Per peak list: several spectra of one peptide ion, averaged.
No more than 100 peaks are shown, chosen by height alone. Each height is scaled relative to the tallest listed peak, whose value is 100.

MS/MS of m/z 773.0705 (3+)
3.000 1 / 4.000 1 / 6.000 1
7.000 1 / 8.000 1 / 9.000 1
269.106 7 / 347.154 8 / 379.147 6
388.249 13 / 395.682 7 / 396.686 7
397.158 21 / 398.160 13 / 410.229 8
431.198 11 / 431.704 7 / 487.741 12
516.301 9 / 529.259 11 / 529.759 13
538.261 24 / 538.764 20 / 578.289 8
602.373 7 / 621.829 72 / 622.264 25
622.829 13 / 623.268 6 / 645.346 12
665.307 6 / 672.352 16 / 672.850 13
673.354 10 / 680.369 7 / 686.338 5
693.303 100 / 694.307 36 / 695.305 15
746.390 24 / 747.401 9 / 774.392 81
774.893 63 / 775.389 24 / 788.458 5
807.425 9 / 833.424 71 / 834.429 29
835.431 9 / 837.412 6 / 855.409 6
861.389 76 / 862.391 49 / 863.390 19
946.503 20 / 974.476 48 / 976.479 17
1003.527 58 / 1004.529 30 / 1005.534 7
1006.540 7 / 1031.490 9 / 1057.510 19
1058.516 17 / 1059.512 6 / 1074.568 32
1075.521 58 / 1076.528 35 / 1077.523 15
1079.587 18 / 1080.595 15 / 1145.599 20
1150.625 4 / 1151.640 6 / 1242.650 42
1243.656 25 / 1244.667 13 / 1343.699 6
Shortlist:
1. HMQPQAPAITPAAGISTEQIQK: 99%
Mods: none; Explained intensity: 80%; Bonds covered: 17 of 21
Peak identities:
- 269.106: b2
- 347.154: b6++
- 379.147: b3-H2O
- 388.249: y3
- 395.682: b7++
- 397.158: b3
- 410.229: int. PAAGI
- 431.198: b8++
- 431.704: b8++ isotope
- 487.741: b9++
- 516.301: y4
- 529.259: b10-H2O++
- 529.759: b10-H2O++ isotope
- 538.261: b10++
- 538.764: b10++ isotope
- 621.829: y12++
- 622.264: b5
- 623.268: b5 isotope
- 645.346: y5
- 665.307: a6
- 672.352: y13++
- 672.850: y13++ isotope
- 673.354: y13++ 2nd isotope
- 686.338: b14++
- 693.303: b6
- 694.307: b6 isotope
- 695.305: b6 2nd isotope
- 746.390: y6
- 747.401: y6 isotope
- 833.424: y7
- 834.429: y7 isotope
- 835.431: y7 2nd isotope
- 861.389: b8
- 862.391: b8 isotope
- 863.390: b8 2nd isotope
- 946.503: y8
- 974.476: b9
- 1003.527: y9
- 1004.529: y9 isotope
- 1005.534: y9 2nd isotope
- 1006.540: y9 3rd isotope
- 1057.510: b10-H2O
- 1058.516: b10-H2O isotope
- 1059.512: b10-H2O 2nd isotope
- 1074.568: y10
- 1075.521: b10
- 1076.528: b10 isotope
- 1077.523: b10 2nd isotope
- 1145.599: y11
- 1242.650: y12
- 1243.656: y12 isotope
- 1244.667: y12 2nd isotope
- 1343.699: y13

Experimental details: The origin of the sample is Zea mays. Peptides were fragmented with CID.